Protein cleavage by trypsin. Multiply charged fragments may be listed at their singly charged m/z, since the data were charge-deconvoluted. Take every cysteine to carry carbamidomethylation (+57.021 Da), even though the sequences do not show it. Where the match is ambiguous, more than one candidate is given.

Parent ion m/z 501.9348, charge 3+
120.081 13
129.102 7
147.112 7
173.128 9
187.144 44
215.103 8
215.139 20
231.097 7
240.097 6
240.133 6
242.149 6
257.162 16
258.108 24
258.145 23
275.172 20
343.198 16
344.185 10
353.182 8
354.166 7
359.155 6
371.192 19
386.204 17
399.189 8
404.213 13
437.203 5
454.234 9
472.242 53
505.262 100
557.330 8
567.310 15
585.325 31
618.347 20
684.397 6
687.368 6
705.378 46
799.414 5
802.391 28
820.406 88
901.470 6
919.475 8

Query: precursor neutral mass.
1502.783 Da, the result of (m/z minus 1.00728) times 3.

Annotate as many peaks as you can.
y1 +K: 147.11
y2 +Q: 275.17
y3 +E: 404.21
y4 +T: 505.26
y5 +L: 618.35
y6 +S: 705.38
y7 +D: 820.41
y8 +V: 919.48
b2 +TL: 215.14
b3 +Q: 343.20
b4 +E: 472.24
b5 +L: 585.33
b6 +V: 684.40
b7 +D: 799.41
y1-H2O: 129.10
y2-H2O: 257.16
y2-NH3: 258.15
y3-H2O: 386.20
y6-H2O: 687.37
y6-H2O²⁺: 344.19
y7-H2O: 802.39
y8-H2O: 901.47
b4-H2O: 454.23
b5-H2O: 567.31
a2: 187.14
a5: 557.33
int. VD: 215.10
int. TE: 231.10
int. QE-H2O: 240.10
int. LQ: 242.15
int. QE: 258.11
int. LQE-H2O: 353.18
int. TEQ: 359.16
int. LQE: 371.19

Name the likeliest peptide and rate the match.
TLQELVDSLTEQK [99%]

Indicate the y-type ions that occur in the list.
y1, y2, y3, y4, y5, y6, y7 and y8.

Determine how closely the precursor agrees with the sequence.
Theory gives m/z 501.9349; the error is then -0.2 ppm.